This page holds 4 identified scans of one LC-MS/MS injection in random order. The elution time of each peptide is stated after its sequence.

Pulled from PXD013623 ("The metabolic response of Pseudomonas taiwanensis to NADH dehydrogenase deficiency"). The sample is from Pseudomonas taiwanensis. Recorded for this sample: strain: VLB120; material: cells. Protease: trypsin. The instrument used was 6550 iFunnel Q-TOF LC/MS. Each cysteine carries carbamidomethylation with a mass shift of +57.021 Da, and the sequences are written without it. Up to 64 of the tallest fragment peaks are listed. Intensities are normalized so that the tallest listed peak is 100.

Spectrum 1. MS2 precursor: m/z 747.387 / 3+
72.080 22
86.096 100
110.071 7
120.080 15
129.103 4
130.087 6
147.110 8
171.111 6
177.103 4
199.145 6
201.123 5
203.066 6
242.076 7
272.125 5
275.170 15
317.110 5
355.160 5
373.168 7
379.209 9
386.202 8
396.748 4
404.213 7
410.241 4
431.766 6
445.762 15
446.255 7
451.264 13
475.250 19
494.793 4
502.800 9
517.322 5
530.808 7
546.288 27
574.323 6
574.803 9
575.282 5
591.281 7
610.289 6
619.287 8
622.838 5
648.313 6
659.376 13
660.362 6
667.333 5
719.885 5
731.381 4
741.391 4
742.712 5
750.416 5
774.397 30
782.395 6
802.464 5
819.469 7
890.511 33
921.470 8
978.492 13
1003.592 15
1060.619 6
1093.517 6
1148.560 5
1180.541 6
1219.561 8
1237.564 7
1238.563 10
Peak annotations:
m/z 147.110: y1 +K
m/z 275.170: y2 +Q
m/z 404.213: y3 +E
m/z 475.250: y4 +A
m/z 546.288: y5 +A
m/z 659.376: y6 +I
m/z 774.397: y7 +D
m/z 921.470: y8 +F
m/z 978.492: y9 +G
m/z 1093.517: y10 +D
m/z 1180.541: y11 +S
m/z 1237.564: y12 +G
m/z 619.287: y12^2
m/z 201.123: b2 +VT
m/z 451.264: b4 +LH
m/z 819.469: b8
m/z 410.241: b8^2
m/z 890.511: b9 +A
m/z 445.762: b9^2
m/z 1003.592: b10 +L
m/z 1060.619: b11 +G
m/z 530.808: b11^2
m/z 574.323: b12^2 +S
m/z 660.362: b14^2 +DG
m/z 129.103: y1-H2O
m/z 130.087: y1-NH3
m/z 386.202: y3-H2O
m/z 1219.561: y12-H2O
m/z 610.289: y12-H2O^2
m/z 622.838: b13-H2O^2
m/z 782.395: b16-H2O^2
m/z 741.391: precursor-H2O^3
m/z 171.111: int LG
m/z 203.066: int SD
m/z 272.125: int AAE
m/z 317.110: int GSDG
m/z 373.168: int LGSD
m/z 72.080: imm. V
m/z 86.096: imm. L/I
m/z 110.071: imm. H
m/z 120.080: imm. F
m/z 1238.563: y12 iso1
Proposed sequence: VTLHPLSAALGSDGFDIAAEQK
Est. probability: 0.99
RT: 51.8 min

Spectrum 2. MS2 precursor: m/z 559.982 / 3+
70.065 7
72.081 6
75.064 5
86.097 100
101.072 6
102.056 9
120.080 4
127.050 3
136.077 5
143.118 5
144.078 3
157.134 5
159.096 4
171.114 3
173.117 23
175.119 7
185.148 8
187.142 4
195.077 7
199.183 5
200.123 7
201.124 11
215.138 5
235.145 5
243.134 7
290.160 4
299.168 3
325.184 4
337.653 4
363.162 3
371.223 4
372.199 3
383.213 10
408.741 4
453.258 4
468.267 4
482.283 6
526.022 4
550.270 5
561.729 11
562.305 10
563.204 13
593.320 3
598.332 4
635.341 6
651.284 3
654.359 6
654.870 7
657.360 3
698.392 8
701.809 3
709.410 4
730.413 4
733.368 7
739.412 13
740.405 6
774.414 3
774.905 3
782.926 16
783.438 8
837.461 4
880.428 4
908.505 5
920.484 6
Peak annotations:
m/z 175.119: y1 +R
m/z 383.213: y3 +AH
m/z 482.283: y4 +V
m/z 709.410: y6 +NI
m/z 837.461: y7 +Q
m/z 908.505: y8 +A
m/z 654.359: y12^2
m/z 739.412: y14^2 +GL
m/z 782.926: y15^2 +S
m/z 201.124: b2 +IS
m/z 371.223: b4 +GL
m/z 657.360: b7 +NAT
m/z 730.413: y14-H2O^2
m/z 774.414: y15-NH3^2
m/z 187.142: int TL-CO
m/z 215.138: int TL
m/z 299.168: int LNA
m/z 72.081: imm. V
m/z 86.097: imm. L/I
m/z 101.072: imm. Q
Proposed sequence: ISGLNATLAQNIVAHR
Est. probability: 0.99
RT: 38.5 min

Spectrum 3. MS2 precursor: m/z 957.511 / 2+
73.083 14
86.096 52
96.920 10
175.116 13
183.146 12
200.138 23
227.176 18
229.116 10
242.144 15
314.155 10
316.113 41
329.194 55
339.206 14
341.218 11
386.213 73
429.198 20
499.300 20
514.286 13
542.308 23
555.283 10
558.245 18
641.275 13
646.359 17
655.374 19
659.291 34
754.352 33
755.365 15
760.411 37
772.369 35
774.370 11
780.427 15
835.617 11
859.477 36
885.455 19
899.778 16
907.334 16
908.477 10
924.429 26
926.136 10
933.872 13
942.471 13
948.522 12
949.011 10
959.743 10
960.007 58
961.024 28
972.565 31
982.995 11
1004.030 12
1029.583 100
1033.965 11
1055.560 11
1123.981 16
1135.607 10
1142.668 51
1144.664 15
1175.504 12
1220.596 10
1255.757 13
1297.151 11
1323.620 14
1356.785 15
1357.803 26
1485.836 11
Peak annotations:
m/z 175.116: y1 +R
m/z 329.194: y3 +PG
m/z 386.213: y4 +G
m/z 499.300: y5 +L
m/z 646.359: y6 +F
m/z 760.411: y7 +N
m/z 859.477: y8 +V
m/z 972.565: y9 +L
m/z 1029.583: y10 +G
m/z 1142.668: y11 +L
m/z 1255.757: y12 +L
m/z 1356.785: y13 +T
m/z 1485.836: y14 +E
m/z 316.113: b3 +AED
m/z 429.198: b4 +I
m/z 558.245: b5 +E
m/z 659.291: b6 +T
m/z 772.369: b7 +L
m/z 885.455: b8 +L
m/z 942.471: b9 +G
m/z 1055.560: b10 +L
m/z 641.275: b6-H2O
m/z 754.352: b7-H2O
m/z 948.522: precursor-H2O^2
m/z 949.011: precursor-NH3^2
m/z 227.176: int LL
m/z 229.116: int DI
m/z 86.096: imm. L/I
Proposed sequence: AEDIETLLGLVNFLGPGR
Est. probability: 0.99
RT: 95.7 min

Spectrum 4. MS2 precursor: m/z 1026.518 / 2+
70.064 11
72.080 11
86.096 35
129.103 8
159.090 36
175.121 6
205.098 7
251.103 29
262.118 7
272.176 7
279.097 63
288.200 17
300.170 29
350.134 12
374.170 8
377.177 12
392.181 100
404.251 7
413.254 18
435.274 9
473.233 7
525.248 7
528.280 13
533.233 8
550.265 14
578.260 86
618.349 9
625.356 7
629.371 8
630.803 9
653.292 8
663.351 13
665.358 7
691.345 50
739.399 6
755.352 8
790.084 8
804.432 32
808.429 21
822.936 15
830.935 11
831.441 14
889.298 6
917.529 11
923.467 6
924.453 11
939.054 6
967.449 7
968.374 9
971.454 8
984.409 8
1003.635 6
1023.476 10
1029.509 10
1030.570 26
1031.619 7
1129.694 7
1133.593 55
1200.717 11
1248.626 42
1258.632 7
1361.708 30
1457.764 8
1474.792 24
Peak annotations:
m/z 175.121: y1 +R
m/z 288.200: y2 +L
m/z 435.274: y3 +F
m/z 808.429: y7
m/z 923.467: y8 +D
m/z 1133.593: y10 +PL
m/z 1248.626: y11 +D
m/z 1361.708: y12 +I
m/z 1474.792: y13 +I
m/z 830.935: y14^2 +W
m/z 279.097: b2 +DY
m/z 392.181: b3 +L
m/z 578.260: b4 +W
m/z 691.345: b5 +I
m/z 804.432: b6 +I
m/z 1457.764: y13-NH3
m/z 374.170: b3-H2O
m/z 251.103: a2
m/z 550.265: a4
m/z 663.351: a5
m/z 262.118: int NF
m/z 272.176: int LW-CO
m/z 300.170: int LW
m/z 413.254: int LWI
m/z 528.280: int WIID
m/z 70.064: imm. P
m/z 86.096: imm. L/I
m/z 159.090: imm. W
m/z 831.441: y14^2 iso1
Proposed sequence: DYLWIIDPLDGTTNFLR
Est. probability: 0.99
RT: 92.8 min